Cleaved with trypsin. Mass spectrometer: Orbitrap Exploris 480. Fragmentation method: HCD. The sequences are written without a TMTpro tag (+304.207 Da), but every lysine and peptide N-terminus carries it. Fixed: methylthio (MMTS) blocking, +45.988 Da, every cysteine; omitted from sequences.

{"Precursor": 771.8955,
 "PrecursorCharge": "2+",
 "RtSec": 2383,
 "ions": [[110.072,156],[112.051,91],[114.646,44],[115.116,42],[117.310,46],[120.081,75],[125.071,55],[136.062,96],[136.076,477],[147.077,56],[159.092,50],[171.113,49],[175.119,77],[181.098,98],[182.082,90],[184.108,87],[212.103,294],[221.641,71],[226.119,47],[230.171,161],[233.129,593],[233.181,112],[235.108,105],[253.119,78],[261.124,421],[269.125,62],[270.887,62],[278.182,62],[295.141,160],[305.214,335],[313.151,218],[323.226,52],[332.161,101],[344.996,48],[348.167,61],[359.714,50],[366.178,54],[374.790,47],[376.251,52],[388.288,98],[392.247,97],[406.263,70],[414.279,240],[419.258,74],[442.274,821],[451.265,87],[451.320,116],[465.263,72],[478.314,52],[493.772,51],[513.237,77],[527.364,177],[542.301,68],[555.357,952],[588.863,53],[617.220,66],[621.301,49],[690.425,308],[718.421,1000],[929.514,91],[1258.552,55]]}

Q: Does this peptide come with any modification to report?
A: No reportable modification.

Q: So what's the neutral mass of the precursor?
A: 1541.776 Da, which is the difference m/z − 1.00728 multiplied by 2.

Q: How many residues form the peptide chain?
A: 10 residues long.

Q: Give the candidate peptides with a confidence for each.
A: HLYPNTPYAY
Est. probability: 99%
Could also be: n/a

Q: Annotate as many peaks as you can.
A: [(110.072, "imm H"), (136.076, "imm Y"), (182.082, "y1"), (184.108, "PN-CO internal"), (212.103, "PN internal"), (233.129, "YP-CO internal"), (235.108, "y2-H2O"), (253.119, "y2"), (261.124, "YP internal"), (295.141, "PNT-H2O internal"), (305.214, "cleaved tag"), (313.151, "PNT internal"), (332.161, "PYA internal"), (414.279, "a1"), (442.274, "b1"), (465.263, "b5^2"), (513.237, "y4"), (527.364, "a2"), (555.357, "b2"), (690.425, "a3"), (718.421, "b3"), (929.514, "b5")]

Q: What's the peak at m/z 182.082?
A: m/z 182.082 is y1: the last residue (Y), charge 1+.

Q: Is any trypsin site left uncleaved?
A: Zero missed sites.

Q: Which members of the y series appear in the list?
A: y1, y2 and y4.

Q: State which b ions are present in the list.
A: b1, b2, b3 and b5.